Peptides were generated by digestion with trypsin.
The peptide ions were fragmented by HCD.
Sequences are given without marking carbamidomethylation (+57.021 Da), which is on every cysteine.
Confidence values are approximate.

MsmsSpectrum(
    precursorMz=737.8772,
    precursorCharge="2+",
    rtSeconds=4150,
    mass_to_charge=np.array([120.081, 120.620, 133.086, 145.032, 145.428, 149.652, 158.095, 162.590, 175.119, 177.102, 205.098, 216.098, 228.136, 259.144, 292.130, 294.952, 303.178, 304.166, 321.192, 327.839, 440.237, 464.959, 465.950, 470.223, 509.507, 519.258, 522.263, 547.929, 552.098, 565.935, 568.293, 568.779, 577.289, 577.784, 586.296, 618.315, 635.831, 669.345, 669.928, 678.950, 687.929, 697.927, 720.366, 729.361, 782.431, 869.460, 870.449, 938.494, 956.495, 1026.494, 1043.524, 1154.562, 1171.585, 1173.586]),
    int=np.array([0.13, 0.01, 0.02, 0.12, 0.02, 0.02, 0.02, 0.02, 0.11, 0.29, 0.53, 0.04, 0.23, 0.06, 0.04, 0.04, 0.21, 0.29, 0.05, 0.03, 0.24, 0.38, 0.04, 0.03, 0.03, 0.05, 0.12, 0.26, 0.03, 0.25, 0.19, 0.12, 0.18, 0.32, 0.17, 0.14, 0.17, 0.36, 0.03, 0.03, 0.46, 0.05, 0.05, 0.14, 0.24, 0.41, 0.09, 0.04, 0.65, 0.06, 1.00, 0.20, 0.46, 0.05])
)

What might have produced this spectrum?
1. GFVQSSSLTQHQR, probability 0.99

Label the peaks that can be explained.
ion	m/z
y9	1043.524
y8	956.495
b2	205.098
y10	1171.585
y7	869.460
y5	669.345
b11-H2O++	577.784
a2	177.102
b3	304.166
y3	440.237
y6	782.431
VQ internal	228.136
y2	303.178
b11-H2O	1154.562
y4	568.293
y10-H2O++	577.289
y11++	635.831
y10++	586.296
parent-NH3++	729.361
F immonium	120.081
y9++	522.263
y1	175.119
y9-NH3	1026.494
b5	519.258
QS internal	216.098
y8-H2O	938.494
y1-NH3	158.095

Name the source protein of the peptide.
Neurotrophin receptor-interacting factor homolog (ZNF274, Q96GC6), residues 543 to 555.